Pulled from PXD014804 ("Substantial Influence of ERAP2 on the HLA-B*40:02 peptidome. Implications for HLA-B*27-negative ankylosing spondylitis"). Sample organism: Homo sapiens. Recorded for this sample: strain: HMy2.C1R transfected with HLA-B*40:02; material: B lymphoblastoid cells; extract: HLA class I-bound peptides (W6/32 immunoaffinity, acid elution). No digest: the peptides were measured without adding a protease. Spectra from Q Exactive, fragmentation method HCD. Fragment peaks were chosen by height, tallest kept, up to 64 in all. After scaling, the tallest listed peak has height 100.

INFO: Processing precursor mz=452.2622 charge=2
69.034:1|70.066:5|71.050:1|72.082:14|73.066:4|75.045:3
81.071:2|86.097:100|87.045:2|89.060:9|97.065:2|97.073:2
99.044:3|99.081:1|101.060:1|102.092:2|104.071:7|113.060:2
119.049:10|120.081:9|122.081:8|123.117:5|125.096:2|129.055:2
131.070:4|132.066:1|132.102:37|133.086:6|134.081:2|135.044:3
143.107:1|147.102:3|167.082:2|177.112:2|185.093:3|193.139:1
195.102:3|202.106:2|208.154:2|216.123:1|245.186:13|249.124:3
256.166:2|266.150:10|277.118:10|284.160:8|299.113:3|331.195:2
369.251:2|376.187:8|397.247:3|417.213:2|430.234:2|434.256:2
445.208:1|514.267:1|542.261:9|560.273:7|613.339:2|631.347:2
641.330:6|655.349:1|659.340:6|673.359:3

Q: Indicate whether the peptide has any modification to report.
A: Nope.

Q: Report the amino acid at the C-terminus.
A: Residue: leucine or isoleucine (L/I).

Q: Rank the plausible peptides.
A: FEVPSVLL (prob. 0.95)

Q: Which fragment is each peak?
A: y1 = 132.102, y2 = 245.186, b2 = 277.118, b3 = 376.187, b5 = 560.273, b6 = 659.340, b5-H2O = 542.261, b6-H2O = 641.330, a2 = 249.124, a6 = 631.347, internal PS-H2O = 167.082, internal PS = 185.093, internal VPS-H2O = 266.150, internal VPS = 284.160, internal PSVL = 397.247, immonium P = 70.066, immonium V = 72.082, immonium L/I = 86.097, immonium F = 120.081

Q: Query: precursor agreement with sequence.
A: Theoretical m/z 452.2629; mass error -1.6 ppm.

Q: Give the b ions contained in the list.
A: b2, b3, b5 and b6.

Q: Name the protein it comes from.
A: Actin-related protein 10 (ACTR10, Q9NZ32), residues 113 to 120.

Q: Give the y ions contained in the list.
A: y1 and y2.